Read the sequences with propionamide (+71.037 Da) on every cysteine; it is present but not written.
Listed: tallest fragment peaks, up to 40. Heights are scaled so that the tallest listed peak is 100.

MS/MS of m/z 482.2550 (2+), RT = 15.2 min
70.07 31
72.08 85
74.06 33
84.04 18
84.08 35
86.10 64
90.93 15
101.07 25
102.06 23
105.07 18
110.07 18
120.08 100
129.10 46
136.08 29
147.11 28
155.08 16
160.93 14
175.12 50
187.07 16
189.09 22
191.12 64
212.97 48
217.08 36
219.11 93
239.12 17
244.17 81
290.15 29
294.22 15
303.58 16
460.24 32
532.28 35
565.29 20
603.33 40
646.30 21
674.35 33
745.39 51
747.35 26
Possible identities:
* FAAAATQQR (0.99)
Modified residues: none
Molecular formula: C41H66N14O13
Monoisotopic mass: 962.4934 Da
Mass error: +2.1 ppm
Matched intensity: 43%
Cleavages seen: 5 of 8
Precursor neutral mass: 962.495 Da
Peak labels:
| m/z | ion |
|---|---|
| 74.06 | Imm-T |
| 84.04 | Imm-Q-NH3 |
| 101.07 | Imm-Q |
| 120.08 | Imm-F |
| 175.12 | y1 |
| 191.12 | a2 |
| 219.11 | b2 |
| 290.15 | b3 |
| 532.28 | y4 |
| 603.33 | y5 |
| 674.35 | y6 |
| 745.39 | y7 |

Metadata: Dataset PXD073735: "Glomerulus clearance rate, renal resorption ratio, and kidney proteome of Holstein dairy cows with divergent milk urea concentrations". The origin of the sample is Bos taurus. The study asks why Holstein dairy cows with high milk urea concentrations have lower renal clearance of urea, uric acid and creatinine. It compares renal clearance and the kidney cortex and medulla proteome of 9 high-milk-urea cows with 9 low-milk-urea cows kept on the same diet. Conditions of this sample: strain: German Holstein; material: kidney cortex and medulla; medium: total mixed ration, 15% crude protein. Peptides were generated by digestion with trypsin. Note that the instrument was Q Exactive HF.